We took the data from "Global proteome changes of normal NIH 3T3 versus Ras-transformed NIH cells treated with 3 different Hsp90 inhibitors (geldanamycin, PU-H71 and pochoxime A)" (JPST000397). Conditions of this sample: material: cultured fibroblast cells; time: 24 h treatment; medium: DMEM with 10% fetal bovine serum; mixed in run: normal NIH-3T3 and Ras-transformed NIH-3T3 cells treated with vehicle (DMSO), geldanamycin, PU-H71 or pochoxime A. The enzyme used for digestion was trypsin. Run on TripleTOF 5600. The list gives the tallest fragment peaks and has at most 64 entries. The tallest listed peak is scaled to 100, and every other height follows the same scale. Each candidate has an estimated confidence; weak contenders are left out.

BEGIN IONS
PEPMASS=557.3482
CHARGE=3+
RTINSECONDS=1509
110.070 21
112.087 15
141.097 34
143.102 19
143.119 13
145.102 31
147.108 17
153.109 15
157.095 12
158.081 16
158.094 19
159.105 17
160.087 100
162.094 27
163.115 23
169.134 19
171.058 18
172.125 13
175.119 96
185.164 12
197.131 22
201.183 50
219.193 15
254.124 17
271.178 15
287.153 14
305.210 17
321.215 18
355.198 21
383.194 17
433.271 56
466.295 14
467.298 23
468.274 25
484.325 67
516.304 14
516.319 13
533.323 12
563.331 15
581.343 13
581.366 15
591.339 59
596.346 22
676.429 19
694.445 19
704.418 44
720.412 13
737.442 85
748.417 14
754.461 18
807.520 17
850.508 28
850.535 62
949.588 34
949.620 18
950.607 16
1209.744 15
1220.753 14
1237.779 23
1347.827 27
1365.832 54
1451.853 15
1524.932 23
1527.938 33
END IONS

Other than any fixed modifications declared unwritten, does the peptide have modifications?
Yes, record an iTRAQ 8-plex tag on the N-terminus.

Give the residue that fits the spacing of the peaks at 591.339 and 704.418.
That is a gap of 113.079, so it matches leucine or isoleucine (L/I) (residue mass 113.084).

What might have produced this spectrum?
- (+304.21)-QTGIVLNRPVLR, 99%

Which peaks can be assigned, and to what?
175.119 -> y1; 737.442 -> y6-NH3; 484.325 -> y4; 850.535 -> y7-NH3; 591.339 -> b3; 433.271 -> b1; 1365.832 -> b10-NH3; 704.418 -> b4; 949.588 -> y8-NH3; 467.298 -> y4-NH3; 1237.779 -> y11; 158.094 -> y1-NH3; 676.429 -> a4; 754.461 -> y6; 305.210 -> cleaved tag; 271.178 -> y2-NH3; 112.087 -> imm(R-NH3); 1220.753 -> y11-NH3; 516.304 -> b2-H2O